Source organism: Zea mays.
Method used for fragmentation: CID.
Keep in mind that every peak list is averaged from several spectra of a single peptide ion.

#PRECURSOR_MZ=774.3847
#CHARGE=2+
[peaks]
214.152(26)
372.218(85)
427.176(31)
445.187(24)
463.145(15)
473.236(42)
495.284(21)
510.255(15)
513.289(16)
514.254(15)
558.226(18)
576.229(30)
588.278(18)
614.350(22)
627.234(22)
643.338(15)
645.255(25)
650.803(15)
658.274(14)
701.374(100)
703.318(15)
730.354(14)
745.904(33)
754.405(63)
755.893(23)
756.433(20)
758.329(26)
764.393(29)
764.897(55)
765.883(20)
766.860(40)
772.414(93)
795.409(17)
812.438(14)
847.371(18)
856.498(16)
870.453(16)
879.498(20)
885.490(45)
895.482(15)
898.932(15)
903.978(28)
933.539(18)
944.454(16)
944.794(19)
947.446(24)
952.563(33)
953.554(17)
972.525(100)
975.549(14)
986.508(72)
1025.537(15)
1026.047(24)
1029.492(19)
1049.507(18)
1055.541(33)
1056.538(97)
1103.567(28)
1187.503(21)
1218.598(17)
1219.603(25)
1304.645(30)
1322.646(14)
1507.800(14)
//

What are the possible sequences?
ESLDMSLASLEPQK
How sure: confident

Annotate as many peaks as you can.
y3 = 372.218; y5 = 614.350; y6 = 701.374; y7 = 772.414; y8 = 885.490; y9 = 972.525; y10 = 1103.567; y11 = 1218.598; b4 = 445.187; b5 = 576.229; b8 = 847.371; y7-H2O = 754.405; b4-H2O = 427.176; b5-H2O = 558.226; b6-H2O = 645.255; b7-H2O = 758.329; b10-H2O = 1029.492; y11+i = 1219.603

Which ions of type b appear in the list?
b4, b5 and b8.

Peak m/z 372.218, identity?
The peak at m/z 372.218 is assigned to y3, which represents the last 3 residues (PQK), charge 1+.

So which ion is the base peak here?
The signal at m/z 701.374 is annotated y6: the last 6 residues (SLEPQK), charge 1+.

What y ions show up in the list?
y3, y5, y6, y7, y8, y9, y10 and y11.